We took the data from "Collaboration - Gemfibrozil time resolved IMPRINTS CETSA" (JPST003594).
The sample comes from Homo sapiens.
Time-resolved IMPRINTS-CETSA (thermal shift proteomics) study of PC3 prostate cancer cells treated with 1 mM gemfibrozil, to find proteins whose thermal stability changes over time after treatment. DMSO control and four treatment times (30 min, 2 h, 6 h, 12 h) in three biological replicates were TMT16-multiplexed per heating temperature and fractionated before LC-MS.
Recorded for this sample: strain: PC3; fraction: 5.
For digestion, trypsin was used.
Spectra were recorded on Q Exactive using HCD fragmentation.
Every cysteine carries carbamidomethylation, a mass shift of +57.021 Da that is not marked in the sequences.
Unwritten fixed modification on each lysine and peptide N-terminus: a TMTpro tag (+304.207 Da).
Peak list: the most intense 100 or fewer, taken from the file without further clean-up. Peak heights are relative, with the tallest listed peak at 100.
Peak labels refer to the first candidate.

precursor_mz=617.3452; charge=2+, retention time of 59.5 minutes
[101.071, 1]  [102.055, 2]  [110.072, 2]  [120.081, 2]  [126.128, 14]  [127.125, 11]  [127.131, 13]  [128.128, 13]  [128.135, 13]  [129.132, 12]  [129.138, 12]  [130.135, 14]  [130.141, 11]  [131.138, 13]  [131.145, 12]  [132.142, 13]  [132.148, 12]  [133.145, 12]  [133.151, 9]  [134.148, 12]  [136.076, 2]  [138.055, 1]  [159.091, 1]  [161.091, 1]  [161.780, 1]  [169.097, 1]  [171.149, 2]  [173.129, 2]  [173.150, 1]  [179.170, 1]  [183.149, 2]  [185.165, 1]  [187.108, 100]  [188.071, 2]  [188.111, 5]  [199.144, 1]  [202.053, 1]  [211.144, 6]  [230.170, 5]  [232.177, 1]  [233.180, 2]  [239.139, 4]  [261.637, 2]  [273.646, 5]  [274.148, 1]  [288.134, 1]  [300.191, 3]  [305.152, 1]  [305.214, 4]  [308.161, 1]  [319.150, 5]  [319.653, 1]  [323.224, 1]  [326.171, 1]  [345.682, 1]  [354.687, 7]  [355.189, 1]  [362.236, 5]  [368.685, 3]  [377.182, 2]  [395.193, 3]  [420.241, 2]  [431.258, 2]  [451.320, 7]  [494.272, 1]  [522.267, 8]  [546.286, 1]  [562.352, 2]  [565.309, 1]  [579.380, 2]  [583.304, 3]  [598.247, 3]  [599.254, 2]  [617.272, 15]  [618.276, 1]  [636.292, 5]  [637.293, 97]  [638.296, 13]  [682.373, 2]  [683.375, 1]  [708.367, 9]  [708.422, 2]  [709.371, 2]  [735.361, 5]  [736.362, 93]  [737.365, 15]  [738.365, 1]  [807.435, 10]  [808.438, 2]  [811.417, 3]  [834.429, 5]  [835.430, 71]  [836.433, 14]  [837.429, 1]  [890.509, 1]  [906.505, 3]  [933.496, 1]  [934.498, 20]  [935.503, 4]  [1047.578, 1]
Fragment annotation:
187.108	y2 +PA
300.191	y3 +I
362.236	b1 +G
522.267	b2 +C
637.293	b3 +D
736.362	b4 +V
835.430	b5 +V
934.498	b6 +V
1047.578	b7 +I
169.097	y2-H2O
494.272	a2
708.367	a4
807.435	a5
906.505	a6
171.149	internal VV-CO
183.149	internal IP-CO
199.144	internal VV
211.144	internal IP
305.214	tag ion
126.128	reporter
127.125	reporter
127.131	reporter
128.128	reporter
128.135	reporter
129.132	reporter
129.138	reporter
130.135	reporter
130.141	reporter
131.138	reporter
131.145	reporter
132.142	reporter
132.148	reporter
133.145	reporter
133.151	reporter
134.148	reporter
188.111	y2 iso1
638.296	b3 iso1
709.371	a4 iso1
737.365	b4 iso1
738.365	b4 iso2
808.438	a5 iso1
836.433	b5 iso1
837.429	b5 iso2
935.503	b6 iso1
Match: GCDVVVIPA (0.99)
Modified residues: only the fixed ones
Chemical formula: C48[13C]7H93N11[15N]2O16S
Precursor error: -0.1 ppm
Matched intensity: 84%
Bond coverage: 7 of 8
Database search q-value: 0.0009
From protein: Malate dehydrogenase, mitochondrial (MDH2, P40926)
Position in protein: 92-100
Organism: Homo sapiens
Neutral mass: 1232.676 Da